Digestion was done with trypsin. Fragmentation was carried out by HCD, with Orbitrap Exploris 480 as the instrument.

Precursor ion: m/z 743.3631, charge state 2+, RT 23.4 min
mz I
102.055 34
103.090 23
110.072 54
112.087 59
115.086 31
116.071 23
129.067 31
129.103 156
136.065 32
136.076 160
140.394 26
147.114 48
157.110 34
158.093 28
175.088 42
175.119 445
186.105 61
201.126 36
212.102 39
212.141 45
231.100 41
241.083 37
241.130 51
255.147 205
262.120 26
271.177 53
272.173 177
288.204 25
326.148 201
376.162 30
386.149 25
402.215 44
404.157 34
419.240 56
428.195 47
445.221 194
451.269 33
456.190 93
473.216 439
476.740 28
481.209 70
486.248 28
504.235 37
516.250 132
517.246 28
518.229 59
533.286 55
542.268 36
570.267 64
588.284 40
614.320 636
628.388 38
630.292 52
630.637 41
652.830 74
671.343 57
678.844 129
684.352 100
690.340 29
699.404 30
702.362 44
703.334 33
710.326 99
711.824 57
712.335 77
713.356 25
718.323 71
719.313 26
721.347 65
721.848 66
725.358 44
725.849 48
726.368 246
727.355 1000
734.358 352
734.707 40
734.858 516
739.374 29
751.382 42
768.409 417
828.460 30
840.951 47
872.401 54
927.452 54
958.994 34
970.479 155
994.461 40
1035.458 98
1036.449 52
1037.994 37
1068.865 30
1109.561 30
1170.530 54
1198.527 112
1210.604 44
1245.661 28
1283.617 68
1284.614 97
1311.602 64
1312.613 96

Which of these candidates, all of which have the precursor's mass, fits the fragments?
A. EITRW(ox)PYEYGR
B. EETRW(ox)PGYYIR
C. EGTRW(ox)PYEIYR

B
Matched fragment ions of the b and y series: 4 for A, 15 for B and 6 for C.

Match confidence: 0.90
Fragment assignments: 102.055 -> a1, 112.087 -> imm R-NH3, 136.076 -> imm Y, 157.110 -> y1-H2O, 158.093 -> y1-NH3, 175.119 -> y1, 231.100 -> a2, 241.083 -> b2-H2O, 271.177 -> y2-NH3, 288.204 -> y2, 428.195 -> b7-NH3(2+), 451.269 -> y3, 481.209 -> int PGYY, 516.250 -> b4, 518.229 -> b8(2+), 614.320 -> y4, 671.343 -> y5, 678.844 -> y10(2+), 718.323 -> b5, 734.358 -> precursor-H2O(2+), 734.858 -> precursor-NH3(2+), 751.382 -> y6-NH3, 768.409 -> y6, 872.401 -> b7, 970.479 -> y7, 1035.458 -> b8, 1109.561 -> y8-NH3, 1170.530 -> a9, 1198.527 -> b9, 1210.604 -> y9-NH3, 1283.617 -> a10, 1284.614 -> a10 iso1, 1311.602 -> b10, 1312.613 -> b10 iso1